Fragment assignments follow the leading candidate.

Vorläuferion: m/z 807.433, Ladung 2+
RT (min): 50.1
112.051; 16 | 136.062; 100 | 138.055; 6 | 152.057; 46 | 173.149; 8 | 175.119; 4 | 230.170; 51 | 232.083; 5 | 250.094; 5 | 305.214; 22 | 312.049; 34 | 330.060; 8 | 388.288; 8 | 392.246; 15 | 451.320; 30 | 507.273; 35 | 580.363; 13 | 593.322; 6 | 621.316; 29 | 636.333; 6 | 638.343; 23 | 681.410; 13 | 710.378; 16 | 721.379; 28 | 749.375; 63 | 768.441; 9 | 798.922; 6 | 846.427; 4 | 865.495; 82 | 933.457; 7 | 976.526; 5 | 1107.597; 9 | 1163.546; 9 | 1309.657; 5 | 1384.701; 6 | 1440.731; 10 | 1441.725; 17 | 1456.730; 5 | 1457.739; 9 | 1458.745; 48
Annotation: y1 +K(+304.21) = 451.320; y2 +E = 580.363; y3 +T = 681.410; y4 +S = 768.441; y5 +P = 865.495; y7 +NQ = 1107.597; b1 +(+304.21)-S = 392.246; b2 +D = 507.273; b3 +N = 621.316; b4 +Q = 749.375; b5 +P = 846.427; b6 +S = 933.457; b8 +TE = 1163.546; y6-NH3 = 976.526; a3 = 593.322; a4 = 721.379; precursor-NH3 2+ = 798.922; intact tag = 305.214
Shortlist:
#1 (+304.21)-SDNQPSTEK(+304.21)	0.99
Mods: a TMTpro tag on the N-terminus and a TMTpro tag on K9; Elemental formula: C55[13C]14H114N14[15N]4O25; Explained intensity: 47%; Bond coverage: 8 of 8; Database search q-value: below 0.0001; Protein match: Nesprin-2 (SYNE2, Q8WXH0); Position in protein: 1073-1081; Taxon: Homo sapiens; Order not shown by the fragments: none

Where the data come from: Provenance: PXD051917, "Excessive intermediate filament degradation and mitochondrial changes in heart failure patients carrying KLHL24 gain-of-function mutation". Origin (species): Homo sapiens. Enzymatic digestion was performed using trypsin. Instrument used: Orbitrap Exploris 480. Fragmentation used: HCD.